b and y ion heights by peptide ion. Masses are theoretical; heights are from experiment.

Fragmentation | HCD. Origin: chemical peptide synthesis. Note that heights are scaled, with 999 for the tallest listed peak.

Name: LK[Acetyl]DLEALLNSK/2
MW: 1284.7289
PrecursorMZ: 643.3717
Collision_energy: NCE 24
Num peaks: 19
147.113 20 y1
234.145 80 y2
284.197 559 b2
348.188 150 y3
399.224 220 b3
461.272 150 y4
512.308 90 b4
574.356 100 y5
586.830 250 y10++
641.350 70 b5
645.393 200 y6
712.388 70 b6
774.436 220 y7
825.472 100 b7
887.520 180 y8
938.556 70 b8
1002.547 999 y9
1052.599 20 b9
1172.652 60 y10

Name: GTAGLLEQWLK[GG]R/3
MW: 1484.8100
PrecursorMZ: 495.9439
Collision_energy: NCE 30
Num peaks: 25
159.076 440 b2
175.119 310 y1
230.114 30 b3
265.674 40 y3++
287.135 60 b4
358.714 70 y4++
400.219 70 b5
417.257 599 y2
422.743 70 y5++
487.264 90 y6++
513.303 50 b6
530.341 799 y3
543.806 320 y7++
600.348 110 y8++
628.859 220 y9++
642.346 40 b7
656.356 30 b11++
664.378 250 y10++
716.420 999 y4
770.404 30 b8
844.479 649 y5
956.484 100 b9
973.521 649 y6
1069.568 20 b10
1086.605 150 y7

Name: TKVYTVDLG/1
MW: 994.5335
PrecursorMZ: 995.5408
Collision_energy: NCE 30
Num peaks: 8
230.150 739 b2
329.218 999 b3
492.282 859 b4
593.329 679 b5
667.330 180 y6
692.398 879 b6
807.425 749 b7
920.509 539 b8

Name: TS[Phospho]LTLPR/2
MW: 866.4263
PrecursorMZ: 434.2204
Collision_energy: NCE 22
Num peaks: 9
175.119 30 y1
269.053 170 b2
272.172 310 y2
300.197 40 y5++
382.137 10 b3
483.185 20 b4
486.303 999 y4
599.388 330 y5
766.386 60 y6

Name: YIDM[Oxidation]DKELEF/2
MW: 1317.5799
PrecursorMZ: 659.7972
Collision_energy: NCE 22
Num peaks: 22
166.086 669 y1
277.155 450 b2
295.129 210 y2
392.182 110 b3
408.213 30 y3
456.194 40 b7++
512.736 140 b8++
521.724 60 y8++
537.255 20 y4
539.217 60 b4
577.258 999 b9++
578.266 60 y9++
654.244 70 b5
665.350 40 y5
780.377 60 y6
782.339 40 b6
911.382 190 b7
927.413 80 y7
1024.466 569 b8
1042.440 879 y8
1153.508 529 b9
1155.524 40 y9

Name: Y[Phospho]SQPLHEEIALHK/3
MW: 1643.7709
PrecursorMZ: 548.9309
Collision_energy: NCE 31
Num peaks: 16
147.113 110 y1
284.172 140 y2
331.069 170 b2
397.256 20 y3
459.128 190 b3
468.293 60 y4
488.764 450 y8++
545.306 90 y9++
581.377 60 y5
593.833 999 y10++
657.862 10 y11++
701.378 110 y12++
710.420 70 y6
839.462 130 y7
976.521 110 y8
1186.658 20 y10

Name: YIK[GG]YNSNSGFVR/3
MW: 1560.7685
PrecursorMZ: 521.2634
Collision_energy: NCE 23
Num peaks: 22
175.119 60 y1
274.187 80 y2
277.155 260 b2
283.158 40 y5++
340.180 30 y6++
421.256 110 y3
440.717 20 y8++
442.219 50 b6++
478.277 420 y4
499.241 60 b7++
519.293 80 b3
522.249 60 y9++
542.757 100 b8++
565.309 519 y5
643.318 999 y10++
679.352 210 y6
682.356 20 b4
699.860 110 y11++
766.384 90 y7
796.399 60 b5
880.427 30 y8
883.431 50 b6

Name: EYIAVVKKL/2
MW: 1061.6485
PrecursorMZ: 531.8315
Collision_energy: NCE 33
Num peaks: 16
132.102 270 y1
260.197 470 y2
293.113 859 b2
329.237 150 y6++
385.779 180 y7++
388.292 460 y3
406.197 140 b3
466.284 40 b8++
467.310 50 y8++
477.234 80 b4
487.360 400 y4
576.303 40 b5
586.429 380 y5
657.466 999 y6
770.550 509 y7
931.561 40 b8

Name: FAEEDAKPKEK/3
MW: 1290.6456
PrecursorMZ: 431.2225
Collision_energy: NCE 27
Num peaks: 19
147.113 70 y1
219.113 250 b2
251.155 30 y4++
276.155 40 y2
315.203 10 y5++
348.155 30 b3
350.721 190 y6++
404.250 10 y3
408.235 60 y7++
472.756 170 y8++
501.303 350 y4
508.756 10 b9++
537.277 639 y9++
572.796 999 y10++
592.225 30 b5
629.398 40 y5
700.435 40 y6
815.462 50 y7
944.505 40 y8

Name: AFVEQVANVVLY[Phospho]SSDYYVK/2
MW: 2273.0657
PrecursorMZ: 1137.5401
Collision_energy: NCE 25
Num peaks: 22
219.113 100 b2
246.181 50 y2
318.181 140 b3
409.245 40 y3
447.224 100 b4
572.308 120 y4
575.282 140 b5
674.351 230 b6
687.335 40 y5
745.388 170 b7
774.367 90 y6
859.431 130 b8
861.399 290 y7
958.499 529 b9
1057.568 140 b10
1104.429 370 y8
1217.513 500 y9
1316.581 999 y10
1415.649 190 y11
1529.692 280 y12
1600.729 380 y13
1699.798 90 y14